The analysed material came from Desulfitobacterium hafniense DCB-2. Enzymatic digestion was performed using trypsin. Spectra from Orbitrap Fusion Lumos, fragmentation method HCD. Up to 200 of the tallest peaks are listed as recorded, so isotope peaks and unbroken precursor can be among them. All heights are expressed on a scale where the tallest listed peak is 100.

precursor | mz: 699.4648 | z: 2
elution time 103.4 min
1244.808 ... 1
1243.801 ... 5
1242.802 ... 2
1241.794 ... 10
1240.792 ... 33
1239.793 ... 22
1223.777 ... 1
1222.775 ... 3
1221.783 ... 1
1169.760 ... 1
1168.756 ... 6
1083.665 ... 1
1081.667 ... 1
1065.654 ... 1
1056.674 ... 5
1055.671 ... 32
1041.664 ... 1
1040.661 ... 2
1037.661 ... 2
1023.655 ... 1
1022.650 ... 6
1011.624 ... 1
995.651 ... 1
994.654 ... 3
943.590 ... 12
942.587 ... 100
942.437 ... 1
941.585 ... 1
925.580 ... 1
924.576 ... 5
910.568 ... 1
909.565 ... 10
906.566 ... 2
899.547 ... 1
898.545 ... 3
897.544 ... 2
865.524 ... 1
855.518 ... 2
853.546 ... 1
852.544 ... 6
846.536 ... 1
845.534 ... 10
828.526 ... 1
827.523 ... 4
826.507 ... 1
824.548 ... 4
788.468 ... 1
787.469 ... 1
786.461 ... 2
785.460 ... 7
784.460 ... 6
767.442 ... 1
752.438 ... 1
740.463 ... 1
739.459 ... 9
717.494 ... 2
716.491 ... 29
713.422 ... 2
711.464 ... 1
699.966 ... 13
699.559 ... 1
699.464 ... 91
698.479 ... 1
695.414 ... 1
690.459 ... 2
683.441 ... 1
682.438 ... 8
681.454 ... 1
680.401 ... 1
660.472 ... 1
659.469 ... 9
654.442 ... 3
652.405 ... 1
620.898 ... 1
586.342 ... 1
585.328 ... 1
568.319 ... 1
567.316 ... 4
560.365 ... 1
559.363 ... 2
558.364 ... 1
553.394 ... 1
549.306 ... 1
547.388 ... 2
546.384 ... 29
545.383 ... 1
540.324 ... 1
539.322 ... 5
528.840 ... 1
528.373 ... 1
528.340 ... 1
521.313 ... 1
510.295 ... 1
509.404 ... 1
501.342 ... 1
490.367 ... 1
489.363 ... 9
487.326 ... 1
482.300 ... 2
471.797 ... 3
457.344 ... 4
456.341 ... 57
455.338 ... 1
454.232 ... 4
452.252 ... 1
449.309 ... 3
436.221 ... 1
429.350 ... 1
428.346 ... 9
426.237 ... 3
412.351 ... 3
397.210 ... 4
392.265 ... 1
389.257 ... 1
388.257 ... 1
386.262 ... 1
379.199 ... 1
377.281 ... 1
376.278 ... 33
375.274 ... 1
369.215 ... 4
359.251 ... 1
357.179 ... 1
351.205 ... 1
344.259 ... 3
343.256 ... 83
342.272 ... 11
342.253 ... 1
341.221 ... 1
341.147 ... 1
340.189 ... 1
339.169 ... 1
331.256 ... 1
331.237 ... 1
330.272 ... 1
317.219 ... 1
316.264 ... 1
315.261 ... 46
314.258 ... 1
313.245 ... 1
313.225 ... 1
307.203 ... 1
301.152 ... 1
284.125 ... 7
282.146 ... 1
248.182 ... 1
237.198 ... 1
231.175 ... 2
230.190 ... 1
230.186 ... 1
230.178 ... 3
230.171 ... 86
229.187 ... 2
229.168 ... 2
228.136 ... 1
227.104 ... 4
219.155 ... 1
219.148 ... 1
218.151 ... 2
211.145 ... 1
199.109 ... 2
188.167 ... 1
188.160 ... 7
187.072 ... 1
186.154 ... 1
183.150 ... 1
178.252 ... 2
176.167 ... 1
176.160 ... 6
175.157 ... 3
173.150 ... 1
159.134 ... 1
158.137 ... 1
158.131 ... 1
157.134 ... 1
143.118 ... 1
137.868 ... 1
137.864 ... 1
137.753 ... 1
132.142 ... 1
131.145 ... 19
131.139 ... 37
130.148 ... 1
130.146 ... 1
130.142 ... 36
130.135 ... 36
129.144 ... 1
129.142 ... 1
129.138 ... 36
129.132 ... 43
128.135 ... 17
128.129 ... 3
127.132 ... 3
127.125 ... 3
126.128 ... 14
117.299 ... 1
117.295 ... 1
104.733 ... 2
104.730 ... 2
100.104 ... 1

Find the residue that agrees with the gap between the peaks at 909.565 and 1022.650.
The match is leucine or isoleucine (L/I): gap 113.085, residue mass 113.084.

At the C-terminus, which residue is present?
Lysine (K).

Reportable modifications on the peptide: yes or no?
Yes, a TMT 6/10/11-plex tag on the N-terminus and a TMT 6/10/11-plex tag on K9.

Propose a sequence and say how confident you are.
(tmt)-ILPEGLGIK(tmt) (99%)

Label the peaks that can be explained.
[(942.587, "y7"), (699.464, "p 2+"), (230.171, "intact tag"), (343.256, "b1"), (456.341, "b2"), (315.261, "a1"), (129.132, "tag reporter"), (131.139, "tag reporter"), (130.142, "tag reporter"), (130.135, "tag reporter"), (129.138, "tag reporter"), (376.278, "y1"), (1055.671, "y8"), (546.384, "y3"), (716.491, "y5"), (131.145, "tag reporter"), (128.135, "tag reporter"), (126.128, "tag reporter"), (699.966, "p 2+ 13C"), (943.590, "y7 13C"), (845.534, "y6"), (909.565, "b7"), (428.346, "a2"), (489.363, "y2"), (659.469, "y4"), (739.459, "b5"), (682.438, "b4"), (284.125, "int(PEG)"), (852.544, "b6"), (1022.650, "b8"), (924.576, "y7-H2O"), (1056.674, "y8 13C"), (567.316, "int(PEGLGI)"), (824.548, "a6"), (827.523, "y6-H2O"), (397.210, "int(LPEG)"), (227.104, "int(PE)"), (454.232, "int(PEGLG)"), (457.344, "b2 13C"), (654.442, "a4"), (127.132, "tag reporter"), (344.259, "b1 13C"), (127.125, "tag reporter"), (128.129, "tag reporter"), (994.654, "a8"), (471.797, "y7 2+"), (199.109, "int(PE-CO)"), (547.388, "y3 13C"), (717.494, "y5 13C"), (1037.661, "y8-H2O"), (690.459, "p-H2O 2+"), (528.340, "y8 2+"), (316.264, "a1 13C"), (211.145, "int(LP)"), (553.394, "b3"), (1023.655, "b8 13C"), (910.568, "b7 13C"), (377.281, "y1 13C"), (846.536, "y6 13C"), (183.150, "int(LP-CO)"), (129.144, "tag reporter"), (130.148, "tag reporter"), (129.142, "tag reporter"), (660.472, "y4 13C"), (925.580, "y7-H2O 13C"), (340.189, "int(LPE)"), (228.136, "int(GLG)"), (130.146, "tag reporter"), (740.463, "b5 13C"), (683.441, "b4 13C"), (853.546, "b6 13C"), (359.251, "y1-NH3"), (429.350, "a2 13C"), (341.221, "int(GLGI)"), (568.319, "int(PEGLGI) 13C"), (711.464, "a5"), (490.367, "y2 13C"), (187.072, "int(EG)"), (528.373, "y3-H2O"), (528.840, "y8 2+ 13C"), (995.651, "a8 13C"), (132.142, "tag reporter 13C"), (357.179, "int(EGLG)"), (828.526, "y6-H2O 13C")]

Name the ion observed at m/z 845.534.
The ion y6 gives the peak at m/z 845.534; it corresponds to the last 6 residues (EGLGIK), charge 1+.

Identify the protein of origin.
Phosphoribosylformylglycinamidine cyclo-ligase (purM, B8FP03), residues 256 to 264.